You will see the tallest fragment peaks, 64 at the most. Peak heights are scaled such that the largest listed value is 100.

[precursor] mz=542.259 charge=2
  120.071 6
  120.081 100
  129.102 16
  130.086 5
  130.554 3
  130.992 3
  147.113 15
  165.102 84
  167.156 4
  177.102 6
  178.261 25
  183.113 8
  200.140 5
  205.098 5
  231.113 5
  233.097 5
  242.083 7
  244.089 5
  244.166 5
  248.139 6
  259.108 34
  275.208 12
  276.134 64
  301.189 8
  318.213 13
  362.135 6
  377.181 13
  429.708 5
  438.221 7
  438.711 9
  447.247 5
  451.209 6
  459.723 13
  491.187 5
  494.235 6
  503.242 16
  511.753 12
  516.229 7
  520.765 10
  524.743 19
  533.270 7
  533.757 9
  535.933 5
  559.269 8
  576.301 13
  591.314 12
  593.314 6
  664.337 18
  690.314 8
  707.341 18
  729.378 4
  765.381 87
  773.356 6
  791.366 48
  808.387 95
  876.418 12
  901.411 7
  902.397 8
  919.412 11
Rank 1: FQTMEEK(+43.01)K 90%
Modifications: carbamylation on K7 | Chemical formula: C46H74N12O16S | Monoisotopic mass: 1082.5066 Da | Share of listed intensity explained: 51% | Bond coverage: 5 of 7 | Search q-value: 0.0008 | Source protein: Large ribosomal subunit protein uL3 (Rpl3, P27659) | Organism: Mus musculus | Order not fixed by the main ion series: F1-Q2
Fragment assignments: 120.081 = F immonium, 129.102 = y1-H2O, 130.086 = y1-NH3, 147.113 = y1, 205.098 = int TM-CO, 233.097 = int TM, 248.139 = a2, 259.108 = b2-NH3, 276.134 = b2, 301.189 = y2-NH3, 318.213 = y2, 362.135 = int TME, 377.181 = b3, 459.723 = y7-H2O 2+, 559.269 = y4-NH3, 576.301 = y4, 690.314 = y5-NH3, 707.341 = y5, 791.366 = y6-NH3, 808.387 = y6

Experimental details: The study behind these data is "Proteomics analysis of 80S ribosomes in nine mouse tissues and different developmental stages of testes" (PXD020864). The sample was obtained from Mus musculus. Sample details: material: liver; time: adult; extract: 80S ribosome (monosome) proteins. Enzyme: trypsin. Mass spectrometer Orbitrap Fusion Lumos, fragmentation HCD.